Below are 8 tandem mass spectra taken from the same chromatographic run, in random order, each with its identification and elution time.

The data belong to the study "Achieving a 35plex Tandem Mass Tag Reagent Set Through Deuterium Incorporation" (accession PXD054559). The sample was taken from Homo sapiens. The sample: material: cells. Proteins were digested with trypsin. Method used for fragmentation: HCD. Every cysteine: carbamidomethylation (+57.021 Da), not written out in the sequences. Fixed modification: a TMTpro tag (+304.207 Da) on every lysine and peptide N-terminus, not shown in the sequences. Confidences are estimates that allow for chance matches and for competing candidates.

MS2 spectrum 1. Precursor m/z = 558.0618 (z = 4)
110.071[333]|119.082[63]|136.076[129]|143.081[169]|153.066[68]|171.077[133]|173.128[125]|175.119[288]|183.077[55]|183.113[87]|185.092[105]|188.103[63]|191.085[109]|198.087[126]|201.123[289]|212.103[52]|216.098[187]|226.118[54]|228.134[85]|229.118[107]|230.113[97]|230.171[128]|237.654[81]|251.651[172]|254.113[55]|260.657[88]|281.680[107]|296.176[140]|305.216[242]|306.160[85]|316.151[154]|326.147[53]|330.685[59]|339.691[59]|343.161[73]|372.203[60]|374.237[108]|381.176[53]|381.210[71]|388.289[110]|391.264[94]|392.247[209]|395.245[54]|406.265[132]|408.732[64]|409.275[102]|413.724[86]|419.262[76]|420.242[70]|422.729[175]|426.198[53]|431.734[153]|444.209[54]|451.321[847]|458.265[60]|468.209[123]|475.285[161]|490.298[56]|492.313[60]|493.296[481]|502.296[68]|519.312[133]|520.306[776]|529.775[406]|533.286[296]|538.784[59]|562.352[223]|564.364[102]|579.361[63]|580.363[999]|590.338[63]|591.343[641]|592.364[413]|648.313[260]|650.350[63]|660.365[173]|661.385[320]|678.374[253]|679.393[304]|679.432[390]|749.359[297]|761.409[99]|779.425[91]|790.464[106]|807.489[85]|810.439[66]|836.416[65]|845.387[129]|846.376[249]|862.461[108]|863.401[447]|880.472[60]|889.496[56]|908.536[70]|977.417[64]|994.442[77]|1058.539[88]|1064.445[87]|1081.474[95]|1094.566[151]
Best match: SQASTTVDINTQVEK (99%)
Fragment annotation: 281.680 = y2-H2O^2+ | 305.216 = cleaved tag | 316.151 = int(TVD) | 343.161 = int(DIN) | 392.247 = b1 | 395.245 = y4-H2O^2+ | 444.209 = int(DINT) | 451.321 = y1 | 492.313 = a2 | 502.296 = b2-H2O | 520.306 = b2 | 562.352 = y2-H2O | 580.363 = y2 | 591.343 = b3 | 660.365 = b4-H2O | 678.374 = b4 | 679.432 = y3 | 761.409 = b5-H2O | 779.425 = b5 | 790.464 = y4-NH3 | 807.489 = y4 | 862.461 = b6-H2O | 880.472 = b6 | 908.536 = y5 | 1094.566 = b8
Recorded at 38.2 min

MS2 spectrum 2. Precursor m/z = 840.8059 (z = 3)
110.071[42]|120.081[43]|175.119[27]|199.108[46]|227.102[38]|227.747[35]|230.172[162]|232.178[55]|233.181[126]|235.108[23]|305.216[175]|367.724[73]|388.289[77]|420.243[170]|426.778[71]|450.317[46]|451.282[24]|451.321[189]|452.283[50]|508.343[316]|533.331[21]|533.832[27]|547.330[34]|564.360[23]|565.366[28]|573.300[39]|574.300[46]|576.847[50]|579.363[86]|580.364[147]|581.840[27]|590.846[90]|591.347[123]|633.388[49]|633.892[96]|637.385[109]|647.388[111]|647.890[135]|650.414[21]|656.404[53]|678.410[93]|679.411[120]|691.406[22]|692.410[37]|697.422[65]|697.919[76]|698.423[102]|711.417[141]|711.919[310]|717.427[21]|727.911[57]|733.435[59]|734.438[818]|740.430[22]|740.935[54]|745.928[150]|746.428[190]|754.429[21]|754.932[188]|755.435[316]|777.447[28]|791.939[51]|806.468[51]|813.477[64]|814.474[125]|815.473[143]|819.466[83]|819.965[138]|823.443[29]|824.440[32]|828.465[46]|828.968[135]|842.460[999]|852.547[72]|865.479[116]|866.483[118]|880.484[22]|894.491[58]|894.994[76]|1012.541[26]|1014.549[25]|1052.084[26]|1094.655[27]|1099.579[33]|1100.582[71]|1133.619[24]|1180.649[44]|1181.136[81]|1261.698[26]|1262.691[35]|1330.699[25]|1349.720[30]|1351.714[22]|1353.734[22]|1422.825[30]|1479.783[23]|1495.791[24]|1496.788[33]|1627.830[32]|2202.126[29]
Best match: DKPGSSLQSFMPEGK (99%)
Fragment annotation: 120.081 = immonium F | 305.216 = cleaved tag | 367.724 = y4^2+ | 420.243 = b1 | 426.778 = b2^2+ | 451.321 = y1 | 508.343 = y2 | 547.330 = b5^2+ | 581.840 = b6-H2O^2+ | 590.846 = b6^2+ | 591.347 = b6^2+ isotope | 637.385 = y3 | 647.388 = b7^2+ | 647.890 = b7^2+ isotope | 711.417 = b8^2+ | 734.438 = y4 | 745.928 = b9-H2O^2+ | 746.428 = b9-H2O^2+ isotope | 754.932 = b9^2+ | 755.435 = b9^2+ isotope | 819.466 = b10-H2O^2+ | 819.965 = b10-H2O^2+ isotope | 828.465 = b10^2+ | 852.547 = b2 | 865.479 = y5 | 866.483 = y5 isotope | 1012.541 = y6 | 1099.579 = y7 | 1496.788 = y11-H2O
Recorded at 56.5 min

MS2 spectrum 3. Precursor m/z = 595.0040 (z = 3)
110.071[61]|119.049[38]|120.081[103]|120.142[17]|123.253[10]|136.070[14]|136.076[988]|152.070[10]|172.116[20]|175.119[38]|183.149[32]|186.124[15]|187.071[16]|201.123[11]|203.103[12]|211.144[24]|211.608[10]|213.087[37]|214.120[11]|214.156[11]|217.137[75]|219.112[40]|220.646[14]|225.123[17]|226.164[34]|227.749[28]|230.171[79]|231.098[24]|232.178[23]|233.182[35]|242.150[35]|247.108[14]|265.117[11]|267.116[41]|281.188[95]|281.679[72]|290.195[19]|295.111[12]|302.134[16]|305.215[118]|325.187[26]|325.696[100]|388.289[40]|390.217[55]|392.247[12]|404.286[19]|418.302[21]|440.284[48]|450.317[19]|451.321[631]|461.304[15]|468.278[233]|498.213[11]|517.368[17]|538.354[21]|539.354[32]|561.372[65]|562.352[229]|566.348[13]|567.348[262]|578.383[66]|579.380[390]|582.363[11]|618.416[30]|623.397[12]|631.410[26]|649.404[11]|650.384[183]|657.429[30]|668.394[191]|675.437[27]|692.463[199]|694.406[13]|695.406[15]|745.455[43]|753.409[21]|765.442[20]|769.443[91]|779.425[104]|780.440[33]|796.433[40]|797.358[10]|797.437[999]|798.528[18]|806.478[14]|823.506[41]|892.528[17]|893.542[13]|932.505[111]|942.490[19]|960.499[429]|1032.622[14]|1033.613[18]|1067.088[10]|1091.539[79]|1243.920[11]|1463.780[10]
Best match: YVTEYMLQK (99%)
Fragment annotation: 136.076 = immonium Y | 201.123 = int(VT) | 203.103 = int(TE-CO) | 213.087 = int(TE-H2O) | 214.156 = int(LQ-CO) | 226.164 = y1^2+ | 231.098 = int(TE) | 242.150 = int(LQ) | 267.116 = int(YM-CO) | 281.679 = y2-NH3^2+ | 290.195 = y2^2+ | 295.111 = int(YM) | 305.215 = cleaved tag | 440.284 = a1 | 451.321 = y1 | 468.278 = b1 | 539.354 = a2 | 561.372 = y2-H2O | 562.352 = y2-NH3 | 567.348 = b2 | 579.380 = y2 | 650.384 = b3-H2O | 668.394 = b3 | 675.437 = y3-NH3 | 692.463 = y3 | 769.443 = a4 | 779.425 = b4-H2O | 797.437 = b4 | 806.478 = y4-NH3 | 823.506 = y4 | 932.505 = a5 | 942.490 = b5-H2O | 960.499 = b5 | 1091.539 = b6
Recorded at 63.2 min

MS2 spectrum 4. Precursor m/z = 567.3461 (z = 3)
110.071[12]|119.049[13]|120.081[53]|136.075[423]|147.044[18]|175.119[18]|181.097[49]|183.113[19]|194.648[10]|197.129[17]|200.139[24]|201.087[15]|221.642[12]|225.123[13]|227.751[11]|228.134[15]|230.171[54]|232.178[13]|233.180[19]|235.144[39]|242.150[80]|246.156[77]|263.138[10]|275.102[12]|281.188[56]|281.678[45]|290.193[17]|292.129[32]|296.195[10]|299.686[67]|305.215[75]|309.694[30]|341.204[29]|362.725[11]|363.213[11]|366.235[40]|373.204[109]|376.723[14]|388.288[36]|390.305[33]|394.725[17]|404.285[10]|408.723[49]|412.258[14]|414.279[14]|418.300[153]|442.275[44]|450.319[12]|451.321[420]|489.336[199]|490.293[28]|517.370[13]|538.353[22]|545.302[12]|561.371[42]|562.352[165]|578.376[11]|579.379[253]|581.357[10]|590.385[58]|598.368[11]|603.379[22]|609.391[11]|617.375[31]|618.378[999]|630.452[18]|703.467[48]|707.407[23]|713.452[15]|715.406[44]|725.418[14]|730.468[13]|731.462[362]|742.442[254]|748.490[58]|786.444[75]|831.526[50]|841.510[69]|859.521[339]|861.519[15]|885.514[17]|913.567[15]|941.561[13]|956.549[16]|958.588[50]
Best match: LAELQVYQK (99%)
Fragment annotation: 136.075 = immonium Y | 200.139 = int(QV-CO) | 201.087 = int(AE) | 228.134 = int(QV) | 235.144 = int(VY-CO) | 242.150 = int(LQ) | 263.138 = int(VY) | 281.678 = y2-NH3^2+ | 290.193 = y2^2+ | 292.129 = int(YQ) | 305.215 = cleaved tag | 363.213 = y3-NH3^2+ | 390.305 = a1 | 418.300 = b1 | 451.321 = y1 | 489.336 = b2 | 561.371 = y2-H2O | 562.352 = y2-NH3 | 579.379 = y2 | 590.385 = a3 | 618.378 = b3 | 703.467 = a4 | 713.452 = b4-H2O | 725.418 = y3-NH3 | 731.462 = b4 | 742.442 = y3 | 831.526 = a5 | 841.510 = y4 | 859.521 = b5 | 941.561 = b6-NH3 | 958.588 = b6
Recorded at 59.2 min

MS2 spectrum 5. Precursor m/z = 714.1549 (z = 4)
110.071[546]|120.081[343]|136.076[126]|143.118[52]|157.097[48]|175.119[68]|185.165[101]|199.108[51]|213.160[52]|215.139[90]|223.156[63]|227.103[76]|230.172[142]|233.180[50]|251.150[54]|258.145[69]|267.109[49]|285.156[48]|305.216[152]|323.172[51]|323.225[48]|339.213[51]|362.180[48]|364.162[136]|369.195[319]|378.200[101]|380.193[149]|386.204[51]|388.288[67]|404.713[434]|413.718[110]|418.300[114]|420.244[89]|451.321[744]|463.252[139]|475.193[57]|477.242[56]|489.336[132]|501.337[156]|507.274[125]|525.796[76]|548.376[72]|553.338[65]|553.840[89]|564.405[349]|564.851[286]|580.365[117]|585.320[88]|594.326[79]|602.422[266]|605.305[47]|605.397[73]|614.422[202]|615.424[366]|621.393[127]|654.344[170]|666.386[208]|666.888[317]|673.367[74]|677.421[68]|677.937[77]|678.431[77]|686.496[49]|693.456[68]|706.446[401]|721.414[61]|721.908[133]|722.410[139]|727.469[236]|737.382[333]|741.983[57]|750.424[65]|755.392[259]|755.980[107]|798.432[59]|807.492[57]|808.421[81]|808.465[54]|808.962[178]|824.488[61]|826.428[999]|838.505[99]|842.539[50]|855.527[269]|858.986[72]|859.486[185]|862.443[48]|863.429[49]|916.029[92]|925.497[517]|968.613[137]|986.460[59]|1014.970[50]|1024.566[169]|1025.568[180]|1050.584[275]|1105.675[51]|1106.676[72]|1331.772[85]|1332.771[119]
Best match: DSFTAVVITGVQPEHIQYLK (99%)
Fragment annotation: 110.071 = immonium H | 120.081 = immonium F | 136.076 = immonium Y | 157.097 = int(GV) | 185.165 = int(VI-CO) | 199.108 = int(PE-CO) | 213.160 = int(VI) | 215.139 = int(IT) | 223.156 = int(HI-CO) | 227.103 = int(PE) | 251.150 = int(HI) | 258.145 = int(TGV) | 267.109 = int(EH) | 285.156 = int(GVQ) | 305.216 = cleaved tag | 362.180 = int(EHI-H2O) | 364.162 = int(PEH) | 380.193 = int(EHI) | 386.204 = int(TGVQ) | 420.244 = b1 | 451.321 = y1 | 507.274 = b2 | 553.338 = y6^2+ | 553.840 = y6^2+ isotope | 564.405 = y2 | 605.305 = int(PEHIQ) | 654.344 = b3 | 666.386 = y8^2+ | 666.888 = y8^2+ isotope | 721.414 = y9-H2O^2+ | 721.908 = y9-NH3^2+ | 722.410 = y9-NH3^2+ isotope | 727.469 = y3 | 737.382 = b4-H2O | 755.392 = b4 | 798.432 = a5 | 808.421 = b5-H2O | 808.465 = y11^2+ | 826.428 = b5 | 838.505 = y4-NH3 | 855.527 = y4 | 858.986 = y12^2+ | 925.497 = b6 | 968.613 = y5 | 1024.566 = b7 | 1025.568 = b7 isotope | 1105.675 = y6 | 1331.772 = y8 | 1332.771 = y8 isotope
Recorded at 84.5 min

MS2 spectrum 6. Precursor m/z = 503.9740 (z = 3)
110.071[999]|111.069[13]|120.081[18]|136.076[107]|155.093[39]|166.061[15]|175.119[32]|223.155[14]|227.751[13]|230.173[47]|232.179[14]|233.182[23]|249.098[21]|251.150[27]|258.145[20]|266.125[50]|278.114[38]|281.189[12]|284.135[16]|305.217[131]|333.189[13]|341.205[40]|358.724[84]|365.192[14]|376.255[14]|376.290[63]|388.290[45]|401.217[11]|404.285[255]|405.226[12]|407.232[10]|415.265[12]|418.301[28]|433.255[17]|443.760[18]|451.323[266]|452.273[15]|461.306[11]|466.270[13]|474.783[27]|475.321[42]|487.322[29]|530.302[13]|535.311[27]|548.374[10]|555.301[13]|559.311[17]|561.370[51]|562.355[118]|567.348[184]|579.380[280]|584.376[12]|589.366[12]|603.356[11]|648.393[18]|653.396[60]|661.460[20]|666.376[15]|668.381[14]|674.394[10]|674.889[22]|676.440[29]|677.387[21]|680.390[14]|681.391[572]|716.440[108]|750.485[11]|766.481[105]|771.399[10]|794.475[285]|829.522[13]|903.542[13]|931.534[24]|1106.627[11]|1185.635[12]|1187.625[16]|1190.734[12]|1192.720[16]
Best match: VYNLHQK (99%)
Fragment annotation: 110.071 = immonium H | 136.076 = immonium Y | 223.155 = int(LH-CO) | 251.150 = int(LH) | 266.125 = int(HQ) | 278.114 = int(YN) | 305.217 = cleaved tag | 358.724 = y3^2+ | 365.192 = int(NLH) | 376.290 = a1 | 404.285 = b1 | 415.265 = y4^2+ | 451.323 = y1 | 466.270 = b5^2+ | 530.302 = b6^2+ | 561.370 = y2-H2O | 562.355 = y2-NH3 | 567.348 = b2 | 579.380 = y2 | 653.396 = a3 | 681.391 = b3 | 716.440 = y3 | 766.481 = a4 | 794.475 = b4 | 829.522 = y4 | 903.542 = a5 | 931.534 = b5 | 1106.627 = y6
Recorded at 20.7 min

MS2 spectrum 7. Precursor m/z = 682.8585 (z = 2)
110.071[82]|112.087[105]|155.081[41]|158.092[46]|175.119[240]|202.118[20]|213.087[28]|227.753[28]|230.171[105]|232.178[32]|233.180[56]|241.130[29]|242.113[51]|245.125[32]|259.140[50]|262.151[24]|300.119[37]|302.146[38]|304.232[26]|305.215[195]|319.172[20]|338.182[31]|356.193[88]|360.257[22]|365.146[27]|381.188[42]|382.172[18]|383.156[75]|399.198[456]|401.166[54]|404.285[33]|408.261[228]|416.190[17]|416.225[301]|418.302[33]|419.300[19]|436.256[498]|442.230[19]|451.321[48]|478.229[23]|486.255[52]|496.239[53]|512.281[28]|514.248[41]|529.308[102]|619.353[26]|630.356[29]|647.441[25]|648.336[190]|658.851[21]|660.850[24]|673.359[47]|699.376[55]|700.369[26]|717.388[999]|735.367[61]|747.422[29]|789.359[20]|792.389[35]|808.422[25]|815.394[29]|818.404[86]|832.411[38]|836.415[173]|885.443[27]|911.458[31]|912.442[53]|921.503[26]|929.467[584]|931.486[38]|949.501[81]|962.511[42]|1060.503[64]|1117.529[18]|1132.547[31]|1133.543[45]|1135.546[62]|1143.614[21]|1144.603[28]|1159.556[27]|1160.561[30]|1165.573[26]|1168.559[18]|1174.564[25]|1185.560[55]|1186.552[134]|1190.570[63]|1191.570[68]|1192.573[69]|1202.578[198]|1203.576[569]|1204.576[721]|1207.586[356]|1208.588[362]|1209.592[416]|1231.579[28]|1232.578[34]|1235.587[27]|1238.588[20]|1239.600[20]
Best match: MPDSTLPGSR (90%)
Fragment annotation: 112.087 = immonium R-NH3 | 155.081 = int(PG) | 158.092 = y1-NH3 | 175.119 = y1 | 213.087 = int(PD) | 242.113 = int(PGS) | 245.125 = y2-NH3 | 262.151 = y2 | 300.119 = int(PDS) | 302.146 = y3-NH3 | 305.215 = cleaved tag | 319.172 = y3 | 399.198 = y4-NH3 | 401.166 = int(PDST) | 408.261 = a1 | 416.225 = y4 | 436.256 = b1 | 512.281 = y5-NH3 | 514.248 = int(PDSTL) | 529.308 = y5 | 630.356 = y6 | 648.336 = b3 | 699.376 = y7-H2O | 717.388 = y7 | 735.367 = b4 | 808.422 = a5 | 815.394 = y8-NH3 | 818.404 = b5-H2O | 832.411 = y8 | 836.415 = b5 | 911.458 = y9-H2O | 912.442 = y9-NH3 | 921.503 = a6 | 929.467 = y9 | 931.486 = b6-H2O | 949.501 = b6
Recorded at 28.3 min

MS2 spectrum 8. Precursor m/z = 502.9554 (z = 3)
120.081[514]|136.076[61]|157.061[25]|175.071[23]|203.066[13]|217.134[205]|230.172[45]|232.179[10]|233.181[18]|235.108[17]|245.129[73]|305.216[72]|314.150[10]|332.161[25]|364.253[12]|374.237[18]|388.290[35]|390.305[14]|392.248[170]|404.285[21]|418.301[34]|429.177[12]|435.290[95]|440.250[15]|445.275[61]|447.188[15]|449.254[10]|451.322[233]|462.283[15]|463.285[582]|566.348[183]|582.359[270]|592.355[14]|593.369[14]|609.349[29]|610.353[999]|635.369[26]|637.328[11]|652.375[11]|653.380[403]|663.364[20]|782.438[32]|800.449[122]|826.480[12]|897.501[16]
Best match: SAFPFSDK (99%)
Fragment annotation: 120.081 = immonium F | 175.071 = int(SD-CO) | 203.066 = int(SD) | 217.134 = int(FP-CO) | 235.108 = int(FS) | 245.129 = int(FP) | 305.216 = cleaved tag | 314.150 = int(PFS-H2O) | 332.161 = int(PFS) | 364.253 = a1 | 392.248 = b1 | 435.290 = a2 | 440.250 = y5-H2O^2+ | 445.275 = b2-H2O | 447.188 = int(PFSD) | 449.254 = y5^2+ | 451.322 = y1 | 463.285 = b2 | 566.348 = y2 | 582.359 = a3 | 610.353 = b3 | 635.369 = y3-H2O | 653.380 = y3 | 782.438 = y4-H2O | 800.449 = y4 | 897.501 = y5
Recorded at 53.0 min